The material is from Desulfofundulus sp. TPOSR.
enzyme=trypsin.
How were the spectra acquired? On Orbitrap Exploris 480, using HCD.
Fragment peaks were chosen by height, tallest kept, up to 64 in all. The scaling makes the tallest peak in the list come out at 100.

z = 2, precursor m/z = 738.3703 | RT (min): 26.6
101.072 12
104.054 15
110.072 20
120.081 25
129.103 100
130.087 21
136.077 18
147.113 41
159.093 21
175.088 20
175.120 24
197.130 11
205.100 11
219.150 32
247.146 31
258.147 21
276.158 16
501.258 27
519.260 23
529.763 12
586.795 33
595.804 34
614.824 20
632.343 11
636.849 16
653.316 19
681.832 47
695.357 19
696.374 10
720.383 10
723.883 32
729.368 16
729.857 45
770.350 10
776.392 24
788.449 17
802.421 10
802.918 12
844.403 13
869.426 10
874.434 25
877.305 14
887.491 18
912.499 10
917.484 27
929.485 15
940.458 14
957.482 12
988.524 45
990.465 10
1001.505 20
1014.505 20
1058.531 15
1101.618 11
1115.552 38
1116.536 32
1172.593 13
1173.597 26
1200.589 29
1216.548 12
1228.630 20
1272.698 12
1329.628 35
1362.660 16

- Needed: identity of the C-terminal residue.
  Lysine, K.

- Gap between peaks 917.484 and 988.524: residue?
  The separation is 71.040, consistent with alanine (A) at residue mass 71.037.

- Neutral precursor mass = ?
  By the relation M = (m/z − 1.00728) × 2, M is 1474.726 Da.

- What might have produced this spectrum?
  LGDW[Oxidation]AERIGWEK
P(correct): 0.90

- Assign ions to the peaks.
  y(1)-H2O at 129.103, y(11)++ at 681.832, y(8) at 988.524, parent-NH3++ at 729.857, y(1) at 147.113, b(11) at 1329.628, y(9)++ at 595.804, y(9)-H2O++ at 586.795, b(10) at 1200.589, y(7) at 917.484, y(4) at 519.260, y(1)-NH3 at 130.087, immonium W at 159.093, a(3) at 258.147, b(9) at 1014.505, y(10)++ at 653.316, y(6) at 788.449, y(2) at 276.158, parent-H2O++ at 729.368, y(11) at 1362.660, a(8) at 929.485, b(8)-NH3 at 940.458, b(7) at 844.403, y(9)-H2O at 1172.593, b(8) at 957.482, y(5) at 632.343

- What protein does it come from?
  Dissimilatory-type sulfite reductase subunit beta (dsrB, A0A6N7IRC3, Desulfofundulus thermobenzoicus), residues 337 to 348; number of other genes with the same peptide: 1.

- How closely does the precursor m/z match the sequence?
  Calc. m/z 738.3675, error +3.8 ppm.